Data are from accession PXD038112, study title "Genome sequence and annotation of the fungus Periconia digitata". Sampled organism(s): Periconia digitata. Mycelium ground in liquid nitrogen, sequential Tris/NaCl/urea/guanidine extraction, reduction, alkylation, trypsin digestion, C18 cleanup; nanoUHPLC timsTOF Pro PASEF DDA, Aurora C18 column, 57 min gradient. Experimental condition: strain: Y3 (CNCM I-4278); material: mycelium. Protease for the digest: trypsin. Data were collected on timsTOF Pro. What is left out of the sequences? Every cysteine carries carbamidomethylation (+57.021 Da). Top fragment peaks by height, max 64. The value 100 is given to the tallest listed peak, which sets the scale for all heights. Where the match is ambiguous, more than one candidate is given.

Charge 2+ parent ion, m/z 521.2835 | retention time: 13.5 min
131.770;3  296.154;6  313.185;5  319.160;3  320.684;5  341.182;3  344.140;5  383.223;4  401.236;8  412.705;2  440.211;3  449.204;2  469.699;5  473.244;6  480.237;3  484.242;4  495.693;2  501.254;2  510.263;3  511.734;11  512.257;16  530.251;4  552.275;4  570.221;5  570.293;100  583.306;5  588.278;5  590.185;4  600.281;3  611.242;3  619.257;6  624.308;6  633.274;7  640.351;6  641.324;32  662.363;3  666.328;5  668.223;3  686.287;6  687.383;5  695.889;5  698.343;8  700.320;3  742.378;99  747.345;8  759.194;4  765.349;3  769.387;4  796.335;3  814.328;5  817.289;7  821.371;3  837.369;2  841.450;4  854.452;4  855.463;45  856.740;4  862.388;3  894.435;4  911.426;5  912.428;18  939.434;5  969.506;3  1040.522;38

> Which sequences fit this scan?
1. SVITAPGGPSR 99%

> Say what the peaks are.
| m/z | ion |
|---|---|
| 570.293 | y6 |
| 742.378 | y8 |
| 855.463 | y9 |
| 641.324 | y7 |
| 401.236 | b4 |
| 473.244 | y5 |
| 624.308 | y7-NH3 |
| 552.275 | y6-H2O |
| 383.223 | b4-H2O |

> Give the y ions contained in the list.
y5, y6, y7, y8 and y9.

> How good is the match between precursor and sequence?
Calculated m/z 521.2880 implies an error of -8.6 ppm.

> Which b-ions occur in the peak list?
b4.

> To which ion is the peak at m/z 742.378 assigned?
The peak at m/z 742.378 comes from y8, that is, the last 8 residues (TAPGGPSR), charge 1+.